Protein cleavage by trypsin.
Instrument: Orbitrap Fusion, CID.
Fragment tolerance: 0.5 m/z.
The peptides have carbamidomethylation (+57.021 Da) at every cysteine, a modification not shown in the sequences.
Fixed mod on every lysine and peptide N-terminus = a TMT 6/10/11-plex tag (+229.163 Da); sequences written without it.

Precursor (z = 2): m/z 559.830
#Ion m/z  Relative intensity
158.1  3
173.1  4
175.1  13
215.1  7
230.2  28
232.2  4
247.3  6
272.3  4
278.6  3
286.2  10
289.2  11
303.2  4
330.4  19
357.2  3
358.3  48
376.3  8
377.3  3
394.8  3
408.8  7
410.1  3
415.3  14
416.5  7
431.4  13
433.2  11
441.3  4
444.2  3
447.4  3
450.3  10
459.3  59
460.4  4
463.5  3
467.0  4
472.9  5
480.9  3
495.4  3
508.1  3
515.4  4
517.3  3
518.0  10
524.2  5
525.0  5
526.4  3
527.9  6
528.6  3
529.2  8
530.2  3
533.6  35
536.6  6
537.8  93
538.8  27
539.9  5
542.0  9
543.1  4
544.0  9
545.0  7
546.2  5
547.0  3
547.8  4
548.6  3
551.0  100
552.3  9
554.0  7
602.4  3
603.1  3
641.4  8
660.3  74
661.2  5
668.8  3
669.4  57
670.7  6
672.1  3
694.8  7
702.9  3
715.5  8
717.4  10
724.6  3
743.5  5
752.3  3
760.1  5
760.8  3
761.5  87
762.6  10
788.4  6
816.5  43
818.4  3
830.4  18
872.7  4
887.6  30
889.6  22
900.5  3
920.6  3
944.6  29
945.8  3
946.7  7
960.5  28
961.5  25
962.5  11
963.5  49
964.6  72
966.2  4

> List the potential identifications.
QTPIFAGR
Confidence in the match: secure, 99%
Lower-ranked matches: nothing close

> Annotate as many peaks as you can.
158.1: y1-17; 175.1: y1; 232.2: y2; 286.2: y3-17; 303.2: y3; 330.4: a1; 358.3: b1; 431.4: a2; 433.2: y4-17; 441.3: b2-18; 450.3: y4; 459.3: b2; 460.4: b2 isotope; 551.0: precursor-18(2+); 641.4: a4; 660.3: y6; 661.2: y6 isotope; 669.4: b4; 743.5: y7-18; 761.5: y7; 762.6: y7 isotope; 816.5: b5; 887.6: b6; 944.6: b7